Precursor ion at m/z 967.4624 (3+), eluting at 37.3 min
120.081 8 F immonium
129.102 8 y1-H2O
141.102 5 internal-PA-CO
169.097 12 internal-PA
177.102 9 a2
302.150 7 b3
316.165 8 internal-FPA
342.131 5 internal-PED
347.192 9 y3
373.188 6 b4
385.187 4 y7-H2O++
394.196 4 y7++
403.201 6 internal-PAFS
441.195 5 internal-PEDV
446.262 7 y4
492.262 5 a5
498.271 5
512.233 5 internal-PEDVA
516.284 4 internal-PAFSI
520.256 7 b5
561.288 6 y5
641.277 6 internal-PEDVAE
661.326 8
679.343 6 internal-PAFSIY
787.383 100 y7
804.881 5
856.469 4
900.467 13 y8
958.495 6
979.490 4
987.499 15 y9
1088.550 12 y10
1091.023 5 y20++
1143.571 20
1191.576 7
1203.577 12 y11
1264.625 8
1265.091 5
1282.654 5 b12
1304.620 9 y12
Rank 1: GFPAFSIYGKDVQDATDTSIPEDVAEK, 0.90
Mods: none | Calculated mass: 2899.3763 Da | Precursor mass error: -3.8 ppm | Intensity explained: 82% | Bond coverage: 14 of 26 | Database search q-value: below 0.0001 | Protein: L-fucose isomerase (fucI, B2UN39) | Protein's organism: Akkermansia muciniphila | Observed mass: 2899.365 Da

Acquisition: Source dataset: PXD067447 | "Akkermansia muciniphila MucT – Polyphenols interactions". Sample source (organism): Akkermansia muciniphila ATCC BAA-835. Sample details: strain: MucT (ATCC BAA-835); material: cells; medium: basal medium; treatment: vehicle control; time: 12 h. The proteins underwent trypsin digestion. Acquisition details: instrument Orbitrap Exploris 480, fragmentation HCD.